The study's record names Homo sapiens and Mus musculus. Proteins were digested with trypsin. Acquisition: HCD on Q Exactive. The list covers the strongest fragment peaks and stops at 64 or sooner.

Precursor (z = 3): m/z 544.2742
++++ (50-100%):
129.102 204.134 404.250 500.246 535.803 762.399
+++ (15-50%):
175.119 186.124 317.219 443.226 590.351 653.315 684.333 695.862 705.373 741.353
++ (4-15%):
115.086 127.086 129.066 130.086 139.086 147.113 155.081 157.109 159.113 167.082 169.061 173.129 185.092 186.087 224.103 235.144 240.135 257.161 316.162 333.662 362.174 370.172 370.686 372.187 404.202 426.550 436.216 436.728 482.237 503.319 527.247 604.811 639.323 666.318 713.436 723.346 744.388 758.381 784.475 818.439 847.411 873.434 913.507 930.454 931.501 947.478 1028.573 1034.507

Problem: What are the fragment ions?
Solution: y1 147.113, y2 204.134, y3 317.219, y3++ 159.113, y4 404.250, y5 503.319, y6 590.351, y7 705.373, y8 762.399, y10 947.478, y11 1034.507, y16++ 723.346, b2 186.124, b3 257.161, b4 372.187, b5 443.226, b6 500.246, b8 684.333, b9 741.353, y1-H2O 129.102, y1-NH3 130.086, y8-H2O 744.388, y9-NH3 873.434, y9-H2O++ 436.728, y10-NH3 930.454, b3-NH3 240.135, b6-H2O 482.237, b8-H2O 666.318, b8-H2O++ 333.662, b9-H2O++ 362.174, int(GP-CO) 127.086, int(AG) 129.066, int(GP) 155.081, int(PS-H2O) 167.082, int(PS) 185.092, int(GQ) 186.087, int(PSGQ) 370.172

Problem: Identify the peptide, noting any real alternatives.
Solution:
#1 GKADAGPSGQGDSVSIGK	0.99

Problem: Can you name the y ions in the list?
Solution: y1, y2, y3, y4, y5, y6, y7, y8, y10, y11 and y16.

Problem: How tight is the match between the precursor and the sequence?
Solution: Calculated m/z: 544.2726; error: +3.0 ppm.